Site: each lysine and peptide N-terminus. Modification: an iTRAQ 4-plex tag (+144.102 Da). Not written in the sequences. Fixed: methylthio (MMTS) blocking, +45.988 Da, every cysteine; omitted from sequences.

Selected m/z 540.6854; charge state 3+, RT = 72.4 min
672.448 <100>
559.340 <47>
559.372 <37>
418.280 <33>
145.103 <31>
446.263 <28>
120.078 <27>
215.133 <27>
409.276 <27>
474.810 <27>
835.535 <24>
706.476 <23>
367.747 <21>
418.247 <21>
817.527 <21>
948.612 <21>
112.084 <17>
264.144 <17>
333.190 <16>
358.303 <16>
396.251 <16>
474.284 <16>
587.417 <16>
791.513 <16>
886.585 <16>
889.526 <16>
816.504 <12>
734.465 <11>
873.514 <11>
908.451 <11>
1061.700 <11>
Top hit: KLGFTIILLTGR (confidence 0.99)
Modifications: only the fixed ones
Molecular formula: C71[13C]6H134N18[15N]2O17
Calculated mass: 1619.0378 Da
Precursor mass error: -2.1 ppm
Intensity explained: 41%
Bonds covered: 6 of 11
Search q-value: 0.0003
Neutral mass: 1619.034 Da
Order not shown by the fragments: K1-G3, T10-R12
Matched peaks:
672.448 <100> "y6"
559.340 <47> "?"
559.372 <37> "?"
418.280 <33> "?"
145.103 <31> "?"
446.263 <28> "?"
120.078 <27> "immonium F"
215.133 <27> "?"
409.276 <27> "?"
474.810 <27> "b6^2"
835.535 <24> "b5"
706.476 <23> "?"
367.747 <21> "b4^2"
418.247 <21> "?"
817.527 <21> "b5-H2O"
948.612 <21> "b6"
112.084 <17> "?"
264.144 <17> "?"
333.190 <16> "y3"
358.303 <16> "?"
396.251 <16> "?"
474.284 <16> "?"
587.417 <16> "b3"
791.513 <16> "?"
886.585 <16> "y8"
889.526 <16> "?"
816.504 <12> "?"
734.465 <11> "?"
873.514 <11> "?"
908.451 <11> "?"
1061.700 <11> "b7"

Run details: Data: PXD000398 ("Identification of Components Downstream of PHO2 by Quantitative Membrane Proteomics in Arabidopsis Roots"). Source species: Arabidopsis thaliana. Experimental condition: material: root; fraction: SCX fraction 48. Peptides were produced with trypsin as the protease. Data were collected on TripleTOF 5600.